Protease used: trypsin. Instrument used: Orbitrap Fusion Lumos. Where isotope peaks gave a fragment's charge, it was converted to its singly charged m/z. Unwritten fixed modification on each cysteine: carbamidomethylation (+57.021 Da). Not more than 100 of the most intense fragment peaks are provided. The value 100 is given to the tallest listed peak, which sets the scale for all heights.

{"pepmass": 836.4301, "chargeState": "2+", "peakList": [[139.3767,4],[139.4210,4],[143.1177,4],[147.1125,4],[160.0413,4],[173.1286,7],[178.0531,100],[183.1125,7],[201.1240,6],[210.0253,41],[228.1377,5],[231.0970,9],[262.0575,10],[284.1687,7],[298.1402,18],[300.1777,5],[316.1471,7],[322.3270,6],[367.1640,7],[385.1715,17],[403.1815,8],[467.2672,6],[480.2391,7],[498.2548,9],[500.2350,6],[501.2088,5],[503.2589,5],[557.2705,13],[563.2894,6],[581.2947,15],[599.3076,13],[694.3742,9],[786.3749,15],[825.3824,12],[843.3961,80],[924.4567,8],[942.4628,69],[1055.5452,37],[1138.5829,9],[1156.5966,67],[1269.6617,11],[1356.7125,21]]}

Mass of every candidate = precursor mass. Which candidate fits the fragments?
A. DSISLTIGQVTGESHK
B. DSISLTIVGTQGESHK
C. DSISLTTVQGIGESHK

Result: B, DSISLTIVGTQGESHK. b and y ions matched to peaks: 10 for A, 12 for B and 9 for C.

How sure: confident
Matched peaks:
- y1, 147.1125
- y2, 284.1687
- y5, 557.2705
- y7, 786.3749
- y8, 843.3961
- y9, 942.4628
- y10, 1055.5452
- y11, 1156.5966
- y12, 1269.6617
- y13, 1356.7125
- b3, 316.1471
- b4, 403.1815
- y8-H2O, 825.3824
- y9-H2O, 924.4567
- y11-H2O, 1138.5829
- b3-H2O, 298.1402
- b4-H2O, 385.1715
- b5-H2O, 498.2548
- b6-H2O, 599.3076
- int. SI-CO, 173.1286
- int. SI-H2O, 183.1125
- int. SI, 201.1240